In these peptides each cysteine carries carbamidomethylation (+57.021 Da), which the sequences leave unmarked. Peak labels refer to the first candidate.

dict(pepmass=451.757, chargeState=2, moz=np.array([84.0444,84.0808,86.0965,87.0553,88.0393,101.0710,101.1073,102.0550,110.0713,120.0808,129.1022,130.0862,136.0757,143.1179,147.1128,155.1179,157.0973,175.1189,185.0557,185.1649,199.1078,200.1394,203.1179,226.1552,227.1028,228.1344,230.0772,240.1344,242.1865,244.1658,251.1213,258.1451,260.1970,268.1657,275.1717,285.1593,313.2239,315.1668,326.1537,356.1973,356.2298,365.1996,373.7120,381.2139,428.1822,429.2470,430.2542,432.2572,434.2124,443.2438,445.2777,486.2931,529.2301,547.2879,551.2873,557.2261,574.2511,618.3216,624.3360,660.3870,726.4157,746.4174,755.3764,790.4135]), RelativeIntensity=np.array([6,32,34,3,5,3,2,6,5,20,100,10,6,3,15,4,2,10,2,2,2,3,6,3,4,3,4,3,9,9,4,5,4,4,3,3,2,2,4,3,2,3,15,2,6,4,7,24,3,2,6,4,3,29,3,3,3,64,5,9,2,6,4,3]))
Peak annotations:
84.0808 Imm-K-NH3
86.0965 Imm-L/I
87.0553 Imm-N
101.1073 a1
175.1189 y1
240.1344 internal-TVG-H2O
242.1865 b2
258.1451 internal-TVG
356.2298 b3
432.2572 y4
443.2438 precursor-NH3++
547.2879 y5
Assignment: KLNN(deam)TVGR
Estimated confidence: 99%
PTMs: deamidation on N4; Calculated monoisotopic mass: 901.4981 Da; Explained intensity: 28%; Backbone bonds with an ion: 4 of 7; Measured neutral mass: 901.499 Da; Order not fixed by the main ion series: K1-L2, T5-G7

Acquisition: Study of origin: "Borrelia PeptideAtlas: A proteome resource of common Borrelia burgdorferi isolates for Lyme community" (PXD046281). Species sampled: Borreliella burgdorferi. Recorded for this sample: run type: fraction series; strain: B31-5A4; extract: total proteome, high pH reversed-phase fractionation; fraction: fraction 7.